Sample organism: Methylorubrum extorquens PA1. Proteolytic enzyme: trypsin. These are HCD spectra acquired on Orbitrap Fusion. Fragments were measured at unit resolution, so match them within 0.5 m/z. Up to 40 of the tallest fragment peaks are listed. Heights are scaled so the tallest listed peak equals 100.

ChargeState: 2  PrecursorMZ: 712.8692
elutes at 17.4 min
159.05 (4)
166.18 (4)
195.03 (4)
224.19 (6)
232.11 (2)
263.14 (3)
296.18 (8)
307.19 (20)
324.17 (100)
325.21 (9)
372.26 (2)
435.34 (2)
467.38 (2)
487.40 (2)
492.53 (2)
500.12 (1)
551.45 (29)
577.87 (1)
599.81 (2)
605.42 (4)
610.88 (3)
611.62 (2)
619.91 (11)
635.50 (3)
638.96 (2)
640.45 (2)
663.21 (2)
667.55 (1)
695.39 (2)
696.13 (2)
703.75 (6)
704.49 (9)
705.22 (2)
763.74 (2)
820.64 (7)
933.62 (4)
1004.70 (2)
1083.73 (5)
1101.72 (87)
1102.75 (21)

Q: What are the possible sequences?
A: WHPAIGKAEGSGSK
Confidence: 0.99

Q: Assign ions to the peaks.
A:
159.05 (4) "n/a"
166.18 (4) "n/a"
195.03 (4) "n/a"
224.19 (6) "n/a"
232.11 (2) "n/a"
263.14 (3) "n/a"
296.18 (8) "a2"
307.19 (20) "b2-NH3"
324.17 (100) "b2"
325.21 (9) "n/a"
372.26 (2) "n/a"
435.34 (2) "y5"
467.38 (2) "n/a"
487.40 (2) "n/a"
492.53 (2) "n/a"
500.12 (1) "n/a"
551.45 (29) "y12^2+"
577.87 (1) "n/a"
599.81 (2) "n/a"
605.42 (4) "b5"
610.88 (3) "y13-H2O^2+"
611.62 (2) "n/a"
619.91 (11) "y13^2+"
635.50 (3) "y7"
638.96 (2) "n/a"
640.45 (2) "n/a"
663.21 (2) "n/a"
667.55 (1) "n/a"
695.39 (2) "n/a"
696.13 (2) "n/a"
703.75 (6) "n/a"
704.49 (9) "n/a"
705.22 (2) "n/a"
763.74 (2) "n/a"
820.64 (7) "y9"
933.62 (4) "y10"
1004.70 (2) "n/a"
1083.73 (5) "y12-H2O"
1101.72 (87) "y12"
1102.75 (21) "y12 M+1"

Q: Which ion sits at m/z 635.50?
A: At m/z 635.50 the ion is y7, which denotes the last 7 residues (AEGSGSK), charge 1+.

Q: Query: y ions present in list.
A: y5, y7, y9, y10, y12 and y13.

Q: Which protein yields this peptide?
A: MxaD protein (mxaD, Q49142), residues 53 to 66 (shared; other genes: 2).

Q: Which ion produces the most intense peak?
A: m/z 324.17 is assigned as b2, that is, the first 2 residues (WH), charge 1+.